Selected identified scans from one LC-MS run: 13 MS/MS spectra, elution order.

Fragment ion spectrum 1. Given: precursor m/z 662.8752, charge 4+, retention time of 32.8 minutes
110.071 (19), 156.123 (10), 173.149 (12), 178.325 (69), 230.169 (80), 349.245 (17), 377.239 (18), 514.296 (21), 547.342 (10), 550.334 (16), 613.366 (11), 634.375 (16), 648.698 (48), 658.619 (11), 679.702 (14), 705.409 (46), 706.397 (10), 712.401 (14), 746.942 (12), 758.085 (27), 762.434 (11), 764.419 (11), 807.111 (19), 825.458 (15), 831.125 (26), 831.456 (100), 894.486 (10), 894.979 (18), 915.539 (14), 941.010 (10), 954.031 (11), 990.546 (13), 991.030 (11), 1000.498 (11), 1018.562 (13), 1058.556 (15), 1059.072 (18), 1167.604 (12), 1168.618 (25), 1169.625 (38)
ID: (tmt)-FHVEEEGK(tmt)GK(tmt)DASGNK(tmt)
Confidence: 0.99
Fragment annotation: 230.169: intact tag; 648.698: b11(3+); 705.409: y5; 758.085: y15(3+); 514.296: b2; 110.071: Imm-H; 377.239: b1; 349.245: a1; 550.334: y10(3+); 634.375: y4; 712.401: y14(3+); 1018.562: y13(2+); 613.366: b3; 658.619: parent-NH3(4+); 954.031: y12(2+); 1000.498: b6; 547.342: y3

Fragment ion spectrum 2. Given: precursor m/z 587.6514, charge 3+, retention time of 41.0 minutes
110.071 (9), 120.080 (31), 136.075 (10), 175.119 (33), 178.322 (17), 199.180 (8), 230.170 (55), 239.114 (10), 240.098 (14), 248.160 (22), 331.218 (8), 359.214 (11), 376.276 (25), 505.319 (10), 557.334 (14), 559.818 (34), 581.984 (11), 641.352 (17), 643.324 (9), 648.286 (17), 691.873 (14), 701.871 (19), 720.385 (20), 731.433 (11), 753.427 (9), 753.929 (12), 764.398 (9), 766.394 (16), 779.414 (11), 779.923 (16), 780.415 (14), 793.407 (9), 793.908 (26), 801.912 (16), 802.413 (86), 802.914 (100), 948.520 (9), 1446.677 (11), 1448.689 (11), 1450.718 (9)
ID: (tmt)-EC(cam)EIK(tmt)YTGFR
Confidence: 0.99
Fragment annotation: 230.170: intact tag; 559.818: b5(2+); 175.119: y1; 120.080: Imm-F; 720.385: b8(2+); 701.871: y9(2+); 641.352: b6(2+); 648.286: b3; 691.873: b7(2+); 557.334: y7(2+); 581.984: parent-NH3(3+); 359.214: b1; 136.075: Imm-Y; 643.324: y5; 331.218: a1

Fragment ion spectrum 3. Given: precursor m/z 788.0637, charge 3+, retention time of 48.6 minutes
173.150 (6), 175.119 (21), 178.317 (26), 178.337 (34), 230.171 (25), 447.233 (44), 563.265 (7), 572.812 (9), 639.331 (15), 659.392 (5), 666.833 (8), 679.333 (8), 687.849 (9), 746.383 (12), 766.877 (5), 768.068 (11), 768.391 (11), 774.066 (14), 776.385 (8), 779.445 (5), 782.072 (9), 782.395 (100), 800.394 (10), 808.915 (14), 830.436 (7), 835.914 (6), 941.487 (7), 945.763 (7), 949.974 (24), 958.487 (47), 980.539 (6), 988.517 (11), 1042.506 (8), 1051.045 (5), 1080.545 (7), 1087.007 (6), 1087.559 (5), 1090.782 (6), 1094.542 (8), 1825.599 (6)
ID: (tmt)-WREEQMERLEALDANSR
Confidence: 0.90
Fragment annotation: 782.395: parent-NH3(3+); 958.487: b5; 447.233: y4; 230.171: intact tag; 949.974: b13-NH3(2+); 175.119: y1; 808.915: b10(2+); 746.383: y7; 988.517: y9; 800.394: b10-NH3(2+); 782.072: parent-H2O(3+); 572.812: y10(2+); 687.849: b8(2+); 679.333: b8-NH3(2+); 1094.542: b16(2+); 1042.506: b15-NH3(2+); 830.436: b4; 941.487: b5-NH3; 835.914: b11-NH3(2+); 1051.045: b15(2+); 766.877: y13(2+)

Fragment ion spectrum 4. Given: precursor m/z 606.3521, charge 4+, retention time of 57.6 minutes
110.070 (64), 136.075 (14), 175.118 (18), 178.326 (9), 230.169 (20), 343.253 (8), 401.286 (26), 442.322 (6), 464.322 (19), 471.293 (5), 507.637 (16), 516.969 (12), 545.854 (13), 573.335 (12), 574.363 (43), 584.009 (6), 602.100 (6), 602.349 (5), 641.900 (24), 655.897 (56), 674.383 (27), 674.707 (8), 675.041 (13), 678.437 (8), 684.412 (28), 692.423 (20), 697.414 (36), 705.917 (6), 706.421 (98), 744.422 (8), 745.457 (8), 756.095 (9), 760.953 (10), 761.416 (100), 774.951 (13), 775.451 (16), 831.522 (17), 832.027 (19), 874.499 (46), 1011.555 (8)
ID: (tmt)-IVQK(tmt)YGYTHLSTGDLLR
Confidence: 0.99
Fragment annotation: 761.416: y7; 706.421: b8(2+); 110.070: Imm-H; 655.897: b7(2+); 874.499: y8; 574.363: b6(2+); 697.414: b8-H2O(2+); 674.383: y6; 401.286: y3; 230.169: intact tag; 464.322: b4(2+); 175.118: y1; 775.451: b9(2+) M+1; 136.075: Imm-Y; 545.854: b5(2+); 774.951: b9(2+); 675.041: b14(3+) M+1; 573.335: y5; 516.969: b9(3+); 674.707: b14(3+); 1011.555: y9; 343.253: b1; 602.100: parent-NH3(4+); 442.322: b2; 602.349: parent-NH3(4+) M+1

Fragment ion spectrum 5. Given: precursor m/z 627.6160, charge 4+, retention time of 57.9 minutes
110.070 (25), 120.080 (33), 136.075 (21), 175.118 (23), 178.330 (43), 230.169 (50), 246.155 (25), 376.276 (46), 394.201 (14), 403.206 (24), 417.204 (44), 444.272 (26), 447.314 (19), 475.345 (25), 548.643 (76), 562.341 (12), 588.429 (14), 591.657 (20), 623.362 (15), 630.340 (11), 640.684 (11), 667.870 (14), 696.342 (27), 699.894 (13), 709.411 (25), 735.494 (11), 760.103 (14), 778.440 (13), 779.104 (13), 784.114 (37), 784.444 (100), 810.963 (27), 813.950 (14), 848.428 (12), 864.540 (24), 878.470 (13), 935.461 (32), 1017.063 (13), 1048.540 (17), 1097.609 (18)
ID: (tmt)-ANK(tmt)DATAERIDEFIVK(tmt)
Confidence: 0.90
Fragment annotation: 548.643: b11(3+); 230.169: intact tag; 376.276: y1; 120.080: Imm-F; 810.963: y12(2+); 444.272: b4(2+); 475.345: y2; 864.540: y5; 591.657: b12(3+); 623.362: parent-NH3(4+); 588.429: y3; 813.950: b11-NH3(2+); 1017.063: b14(2+); 699.894: b9-NH3(2+); 878.470: b12-NH3(2+); 735.494: y4; 640.684: b13(3+)

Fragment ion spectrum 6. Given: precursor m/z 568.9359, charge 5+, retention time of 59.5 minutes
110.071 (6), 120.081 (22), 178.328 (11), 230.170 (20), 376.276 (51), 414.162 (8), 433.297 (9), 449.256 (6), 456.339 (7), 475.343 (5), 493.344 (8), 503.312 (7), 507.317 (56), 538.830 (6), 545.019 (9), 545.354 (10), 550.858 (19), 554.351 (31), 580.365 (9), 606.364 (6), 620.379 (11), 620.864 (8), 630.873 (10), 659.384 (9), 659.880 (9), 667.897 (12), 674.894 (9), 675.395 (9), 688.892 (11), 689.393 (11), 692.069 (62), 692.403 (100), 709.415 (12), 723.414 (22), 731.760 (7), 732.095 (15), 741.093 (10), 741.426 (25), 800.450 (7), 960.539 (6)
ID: (tmt)-AK(tmt)YPSLGQK(tmt)PGGSDFLMK(tmt)
Confidence: 0.90
Fragment annotation: 692.403: b14(3+) M+1; 692.069: b14(3+); 507.317: y2; 376.276: y1; 554.351: b9(3+); 741.426: b15(3+) M+1; 120.081: Imm-F; 230.170: intact tag; 741.093: b15(3+); 414.162: int. PGGSD; 503.312: b5(2+)

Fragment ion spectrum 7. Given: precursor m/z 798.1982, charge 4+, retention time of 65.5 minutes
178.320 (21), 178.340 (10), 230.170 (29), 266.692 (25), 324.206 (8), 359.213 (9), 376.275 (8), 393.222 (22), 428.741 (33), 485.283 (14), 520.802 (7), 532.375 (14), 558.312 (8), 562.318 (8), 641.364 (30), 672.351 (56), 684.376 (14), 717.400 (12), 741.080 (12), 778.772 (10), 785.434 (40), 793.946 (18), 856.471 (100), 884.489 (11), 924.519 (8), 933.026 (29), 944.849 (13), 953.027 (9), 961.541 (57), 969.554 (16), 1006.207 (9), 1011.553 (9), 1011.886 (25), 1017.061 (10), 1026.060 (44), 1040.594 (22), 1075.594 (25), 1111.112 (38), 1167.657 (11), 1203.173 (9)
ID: (tmt)-EAGAGGLAIAVEGPSK(tmt)AEISFEDRK(tmt)
Confidence: 0.99
Fragment annotation: 856.471: b8; 961.541: y13(2+); 672.351: b6; 1026.060: y14(2+); 785.434: b7; 1111.112: y16(2+); 641.364: y13(3+); 933.026: y12(2+); 230.170: intact tag; 266.692: y2(2+); 1075.594: y15(2+); 1040.594: b10; 793.946: parent-NH3(4+); 969.554: b9; 532.375: y2; 684.376: y14(3+); 741.080: y16(3+); 717.400: y15(3+); 1167.657: y17(2+); 1017.061: y14-H2O(2+); 778.772: y17(3+); 953.027: y13-NH3(2+); 359.213: b1; 1203.173: y18(2+); 558.312: b4; 324.206: y3(2+); 376.275: y1; 562.318: y7(2+); 924.519: y12-NH3(2+)

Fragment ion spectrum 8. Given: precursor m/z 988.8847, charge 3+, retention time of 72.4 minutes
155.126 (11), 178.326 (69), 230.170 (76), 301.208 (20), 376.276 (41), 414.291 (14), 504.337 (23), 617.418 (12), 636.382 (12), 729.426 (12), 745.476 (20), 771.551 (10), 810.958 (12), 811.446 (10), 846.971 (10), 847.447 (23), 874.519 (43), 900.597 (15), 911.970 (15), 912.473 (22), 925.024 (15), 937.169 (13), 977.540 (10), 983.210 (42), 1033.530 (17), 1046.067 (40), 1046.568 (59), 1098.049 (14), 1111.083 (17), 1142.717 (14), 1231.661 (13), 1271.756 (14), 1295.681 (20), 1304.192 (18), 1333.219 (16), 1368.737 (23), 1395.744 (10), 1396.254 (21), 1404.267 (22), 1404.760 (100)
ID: (tmt)-AIK(tmt)ELEEWYARQDEQLQK(tmt)
Confidence: 0.99
Fragment annotation: 230.170: intact tag; 1046.568: b13(2+) M+1; 874.519: y5; 983.210: parent-NH3(3+); 376.276: y1; 1046.067: b13(2+); 847.447: y11(2+); 504.337: y2; 912.473: y12(2+) M+1; 301.208: b1; 745.476: y4; 900.597: b4; 911.970: y12(2+); 1142.717: b6; 1271.756: b7; 414.291: b2; 729.426: b8(2+); 617.418: y3; 636.382: b7(2+); 810.958: b9(2+); 771.551: b3

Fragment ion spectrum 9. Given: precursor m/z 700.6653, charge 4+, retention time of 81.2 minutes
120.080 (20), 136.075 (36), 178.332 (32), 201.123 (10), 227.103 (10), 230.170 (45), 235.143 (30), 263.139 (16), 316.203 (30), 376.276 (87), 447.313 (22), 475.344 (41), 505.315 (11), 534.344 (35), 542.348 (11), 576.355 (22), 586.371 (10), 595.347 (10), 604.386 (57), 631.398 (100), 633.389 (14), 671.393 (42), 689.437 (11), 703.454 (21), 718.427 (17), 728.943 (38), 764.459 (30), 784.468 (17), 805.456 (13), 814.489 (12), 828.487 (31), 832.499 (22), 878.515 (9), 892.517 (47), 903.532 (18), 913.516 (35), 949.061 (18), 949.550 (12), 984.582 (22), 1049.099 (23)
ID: (tmt)-AQLELEVSK(tmt)AQQLAEVEVK(tmt)
Confidence: 0.99
Fragment annotation: 376.276: y1; 604.386: y3; 892.517: b12(2+); 230.170: intact tag; 671.393: b4; 475.344: y2; 728.943: b9(2+); 913.516: b6; 828.487: b11(2+); 764.459: b10(2+); 1049.099: b15(2+); 832.499: y5; 984.582: b14(2+); 703.454: y4; 903.532: y6; 949.061: b13(2+); 784.468: b5; 814.489: y5-H2O; 542.348: b3; 586.371: y3-H2O

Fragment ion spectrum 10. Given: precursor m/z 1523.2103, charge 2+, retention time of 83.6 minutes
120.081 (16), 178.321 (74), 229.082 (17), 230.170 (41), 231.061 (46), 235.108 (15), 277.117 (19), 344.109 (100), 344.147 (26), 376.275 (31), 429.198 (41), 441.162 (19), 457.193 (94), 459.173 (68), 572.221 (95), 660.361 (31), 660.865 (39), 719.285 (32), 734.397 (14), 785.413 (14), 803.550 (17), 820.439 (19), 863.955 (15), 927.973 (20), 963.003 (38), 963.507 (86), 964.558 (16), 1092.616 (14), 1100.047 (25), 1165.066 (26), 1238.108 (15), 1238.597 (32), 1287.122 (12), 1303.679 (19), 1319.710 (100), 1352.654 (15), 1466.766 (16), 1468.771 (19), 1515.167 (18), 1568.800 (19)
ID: (ac)-ADDLDFETGDAGASATFPMQC(cam)SALRK(tmt)
Confidence: 0.90
Fragment annotation: 344.109: b3; 1319.710: y9; 572.221: b5; 457.193: b4; 963.507: y16(2+) M+1; 459.173: int. DDLD; 230.170: intact tag; 429.198: a4; 963.003: y16(2+); 719.285: b6; 376.275: y1; 344.147: int. DDL; 229.082: b2; 120.081: Imm-F; 1466.766: y10

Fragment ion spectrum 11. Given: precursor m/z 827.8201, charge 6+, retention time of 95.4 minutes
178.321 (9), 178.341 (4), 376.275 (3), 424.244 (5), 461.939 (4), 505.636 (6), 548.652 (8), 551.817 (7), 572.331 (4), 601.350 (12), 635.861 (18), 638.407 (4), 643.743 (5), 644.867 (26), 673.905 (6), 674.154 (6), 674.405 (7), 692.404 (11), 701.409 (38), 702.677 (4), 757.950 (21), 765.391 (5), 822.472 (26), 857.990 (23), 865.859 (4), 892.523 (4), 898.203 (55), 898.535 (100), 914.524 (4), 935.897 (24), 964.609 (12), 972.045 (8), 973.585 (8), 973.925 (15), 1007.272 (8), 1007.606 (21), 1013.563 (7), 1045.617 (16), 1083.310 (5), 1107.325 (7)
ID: (tmt)-K(tmt)EGNASGVSLLEALDTILPPTRPTDK(tmt)PLRLPLQDVYK(tmt)
Confidence: 0.90
Fragment annotation: 898.535: y19(3+) M+1; 898.203: y19(3+); 701.409: b10(2+); 822.472: b12(2+); 644.867: b9(2+); 935.897: y20(3+); 857.990: b13(2+); 1007.606: y22(3+) M+1; 757.950: b11(2+); 635.861: b9-H2O(2+); 973.925: y21(3+) M+1; 964.609: y12(2+); 601.350: b8(2+); 692.404: b10-H2O(2+); 1007.272: y22(3+); 972.045: b15(2+); 973.585: y21(3+); 1013.563: b16-H2O(2+); 551.817: b7(2+); 1083.310: y24(3+); 638.407: y3; 914.524: b14(2+); 376.275: y1

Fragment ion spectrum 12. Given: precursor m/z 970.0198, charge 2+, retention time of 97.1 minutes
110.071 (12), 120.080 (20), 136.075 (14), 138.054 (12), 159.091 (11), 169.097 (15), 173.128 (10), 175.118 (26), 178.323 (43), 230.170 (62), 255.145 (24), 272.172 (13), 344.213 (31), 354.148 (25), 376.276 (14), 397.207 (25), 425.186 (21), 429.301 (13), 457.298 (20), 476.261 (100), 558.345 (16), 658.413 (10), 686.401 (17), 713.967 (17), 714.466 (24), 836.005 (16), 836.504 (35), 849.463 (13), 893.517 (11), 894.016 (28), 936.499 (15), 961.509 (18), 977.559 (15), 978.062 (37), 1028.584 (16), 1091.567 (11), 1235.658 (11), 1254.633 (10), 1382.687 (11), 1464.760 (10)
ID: (tmt)-NLTQYSWLLDGFPR
Confidence: 0.99
Fragment annotation: 476.261: y4; 230.170: intact tag; 344.213: b1; 175.118: y1; 255.145: y2-NH3; 120.080: Imm-F; 457.298: b2; 961.509: parent-NH3(2+); 686.401: b4; 558.345: b3; 936.499: b6; 136.075: Imm-Y; 429.301: a2; 272.172: y2; 849.463: b5; 1235.658: b8; 159.091: Imm-W; 658.413: a4

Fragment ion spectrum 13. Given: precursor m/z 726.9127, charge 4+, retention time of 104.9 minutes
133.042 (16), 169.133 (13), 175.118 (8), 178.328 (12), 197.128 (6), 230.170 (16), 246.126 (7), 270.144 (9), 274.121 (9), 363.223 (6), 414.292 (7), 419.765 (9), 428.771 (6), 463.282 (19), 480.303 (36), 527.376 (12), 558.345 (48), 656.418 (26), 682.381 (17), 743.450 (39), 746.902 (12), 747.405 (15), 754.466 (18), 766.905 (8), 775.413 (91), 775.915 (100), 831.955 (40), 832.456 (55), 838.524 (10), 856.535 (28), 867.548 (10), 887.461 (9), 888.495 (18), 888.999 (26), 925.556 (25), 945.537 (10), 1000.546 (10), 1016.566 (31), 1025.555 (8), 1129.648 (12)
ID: (tmt)-LALESIC(cam)LLLGESTTDWK(tmt)QIR
Confidence: 0.99
Fragment annotation: 775.915: y11(2+) M+1; 775.413: y11(2+); 832.456: y12(2+) M+1; 831.955: y12(2+); 743.450: b5; 480.303: y5(2+); 1016.566: b7; 856.535: b6; 656.418: b4; 888.999: y13(2+) M+1; 888.495: y13(2+); 682.381: y9(2+); 133.042: Imm-C(cam); 230.170: intact tag; 747.405: y10(2+) M+1; 1129.648: b8; 746.902: y10(2+); 527.376: b3; 838.524: b6-H2O; 274.121: int. IC(cam); 175.118: y1; 766.905: y11-NH3(2+); 414.292: b2; 246.126: int. IC(cam)-CO

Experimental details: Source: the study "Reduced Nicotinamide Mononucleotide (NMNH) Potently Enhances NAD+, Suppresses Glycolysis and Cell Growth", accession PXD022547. The sample is from Homo sapiens. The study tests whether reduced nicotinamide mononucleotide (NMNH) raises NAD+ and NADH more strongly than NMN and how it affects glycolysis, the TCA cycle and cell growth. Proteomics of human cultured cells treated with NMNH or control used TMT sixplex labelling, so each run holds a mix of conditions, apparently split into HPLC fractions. Experimental condition: material: cultured cells. The sample was digested using trypsin. Peptides were fragmented with HCD and the spectra were recorded on Orbitrap Fusion Lumos.